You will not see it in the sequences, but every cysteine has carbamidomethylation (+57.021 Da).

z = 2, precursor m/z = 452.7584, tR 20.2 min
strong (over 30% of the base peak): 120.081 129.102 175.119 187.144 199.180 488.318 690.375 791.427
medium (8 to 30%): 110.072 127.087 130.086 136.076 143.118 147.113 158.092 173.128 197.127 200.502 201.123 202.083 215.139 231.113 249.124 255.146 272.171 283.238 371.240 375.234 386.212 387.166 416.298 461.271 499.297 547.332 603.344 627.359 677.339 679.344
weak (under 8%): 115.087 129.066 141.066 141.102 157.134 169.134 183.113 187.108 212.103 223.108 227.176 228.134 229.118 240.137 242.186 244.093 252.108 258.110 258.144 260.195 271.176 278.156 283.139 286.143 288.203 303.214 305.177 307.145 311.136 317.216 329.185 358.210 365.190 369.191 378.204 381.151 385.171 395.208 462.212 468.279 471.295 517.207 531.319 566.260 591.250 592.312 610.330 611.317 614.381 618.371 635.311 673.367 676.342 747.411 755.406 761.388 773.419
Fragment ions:
ion	m/z
y1 +R	175.119
y2 +I	288.203
y3 +S	375.234
y4 +L	488.318
y5 +D	603.344
y6 +S	690.375
y7 +T	791.427
b2 +IT	215.139
y1-NH3	158.092
y2-NH3	271.176
y3-NH3	358.210
y4-NH3	471.295
y7-H2O	773.419
b2-H2O	197.127
a2	187.144
Interpretation: ITSDLSIR (99%)
Mods: none; Formula: C38H69N11O14; Mass error: -0.3 ppm; Explained intensity: 36%; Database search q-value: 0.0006; Protein: non-specific serine/threonine protein kinase (LOC409821, A0A7M7KXL5); Taxon: Apis mellifera; Neutral mass: 903.502 Da

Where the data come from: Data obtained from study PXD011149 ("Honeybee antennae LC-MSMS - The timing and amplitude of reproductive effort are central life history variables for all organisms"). The sample material stems from Apis mellifera. The study asks why honey bees selected for royal jelly production raise far more queens, focusing on sensory differences in nurse bees. Antennal proteomes of nurse bees from unselected Italian bees and royal jelly bees (3 colonies each) were compared by label-free quantification. Nurse bee antennae homogenized in liquid nitrogen, urea/thiourea/CHAPS lysis, trypsin digestion, high pH reversed-phase fractionation into 7 fractions; nano-LC-MS/MS on Q Exactive HF with EASY-nLC 1200; label-free quantification in PEAKS. Digestion of the proteins employed trypsin.